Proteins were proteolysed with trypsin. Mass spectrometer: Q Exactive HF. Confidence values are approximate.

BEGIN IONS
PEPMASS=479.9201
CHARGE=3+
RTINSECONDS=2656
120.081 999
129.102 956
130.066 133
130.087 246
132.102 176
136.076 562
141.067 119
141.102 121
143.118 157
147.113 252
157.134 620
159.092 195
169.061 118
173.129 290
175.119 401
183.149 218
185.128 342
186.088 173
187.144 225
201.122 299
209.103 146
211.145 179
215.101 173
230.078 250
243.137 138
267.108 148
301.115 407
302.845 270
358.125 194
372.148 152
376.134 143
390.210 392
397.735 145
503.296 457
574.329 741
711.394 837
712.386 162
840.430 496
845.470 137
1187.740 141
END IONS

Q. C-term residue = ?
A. Arginine (R)

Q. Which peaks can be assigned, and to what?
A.
  175.12 y1
  390.21 y4
  503.30 y5
  574.33 y6
  711.39 y7
  840.43 y8
  185.13 b2
  157.13 a2
  301.12 AND internal

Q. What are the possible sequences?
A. IAANDLEHAIAGSR (99%)

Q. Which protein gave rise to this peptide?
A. Eukaryotic translation initiation factor 5B (Aud_010608, A0A8E0QZR0, Aspergillus udagawae), residues 779 to 792 (not unique: other genes encoding it, 5).

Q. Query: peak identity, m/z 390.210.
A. Peak at m/z 390.210, assigned y4: the last 4 residues (AGSR), charge 1+.

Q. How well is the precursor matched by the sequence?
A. Against the calculated m/z of 479.9197, the error is +0.9 ppm.